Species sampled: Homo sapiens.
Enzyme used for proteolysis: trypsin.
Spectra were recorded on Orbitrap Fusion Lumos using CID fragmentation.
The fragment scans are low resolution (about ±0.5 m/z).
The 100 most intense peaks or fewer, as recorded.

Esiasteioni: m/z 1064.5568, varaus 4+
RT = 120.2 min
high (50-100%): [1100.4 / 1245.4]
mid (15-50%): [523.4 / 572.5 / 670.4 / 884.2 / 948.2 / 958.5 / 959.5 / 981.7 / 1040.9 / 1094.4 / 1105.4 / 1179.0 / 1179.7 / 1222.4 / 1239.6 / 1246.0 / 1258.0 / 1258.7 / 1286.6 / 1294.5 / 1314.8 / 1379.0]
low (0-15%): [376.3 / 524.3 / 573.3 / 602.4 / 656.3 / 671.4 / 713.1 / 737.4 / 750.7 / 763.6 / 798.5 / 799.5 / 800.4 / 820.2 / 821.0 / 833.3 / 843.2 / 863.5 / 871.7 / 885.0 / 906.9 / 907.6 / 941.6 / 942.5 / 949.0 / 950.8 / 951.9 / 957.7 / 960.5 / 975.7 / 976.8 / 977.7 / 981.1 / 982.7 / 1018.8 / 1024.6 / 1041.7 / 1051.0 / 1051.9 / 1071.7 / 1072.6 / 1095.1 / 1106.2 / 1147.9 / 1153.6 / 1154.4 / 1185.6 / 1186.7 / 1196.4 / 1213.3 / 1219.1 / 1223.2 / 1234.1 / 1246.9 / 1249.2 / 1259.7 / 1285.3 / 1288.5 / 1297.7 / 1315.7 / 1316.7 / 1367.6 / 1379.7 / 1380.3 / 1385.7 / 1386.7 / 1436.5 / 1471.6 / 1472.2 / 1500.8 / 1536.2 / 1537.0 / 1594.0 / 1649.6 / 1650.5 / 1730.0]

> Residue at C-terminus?
Lysine, K.

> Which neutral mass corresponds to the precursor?
4254.198 Da, calculated as (m/z − 1.00728) × 4.

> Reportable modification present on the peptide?
Yes, it bears a TMT 6/10/11-plex tag on the N-terminus, a TMT 6/10/11-plex tag on K7, carbamidomethylation on C29 and a TMT 6/10/11-plex tag on K33.

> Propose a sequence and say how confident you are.
(tmt)-VASDSPK(tmt)PALTLQQGQEFSAGGQNAENLC(cam)QFFK(tmt) (prob. 0.99)

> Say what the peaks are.
376.3: y1, 523.4: y2, 524.3: y2 isotope, 572.5: b7^2, 602.4: b4, 670.4: y3, 713.1: b10^2, 763.6: b11^2, 798.5: y4, 799.5: y4 isotope, 820.2: b12^2, 871.7: y13^2, 884.2: b13^2, 948.2: b14^2, 958.5: y5, 959.5: y5 isotope, 976.8: b15^2, 1040.9: b16^2, 1071.7: y6, 1105.4: b17^2, 1179.0: b18^2, 1185.6: y7, 1222.4: b19^2, 1245.4: y20^2, 1258.0: b20^2, 1297.7: y8-NH3, 1314.8: b22^2 or y8, 1379.0: b23^2, 1385.7: y9, 1386.7: y9 isotope, 1649.6: b28^2

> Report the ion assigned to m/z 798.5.
You are looking at y4 at m/z 798.5, which corresponds to the last 4 residues (QFFK), charge 1+.

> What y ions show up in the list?
y1, y2, y3, y4, y5, y6, y7, y9, y13 and y20.

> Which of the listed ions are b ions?
b4, b7, b10, b11, b12, b13, b14, b15, b16, b17, b18, b19, b20, b23 and b28.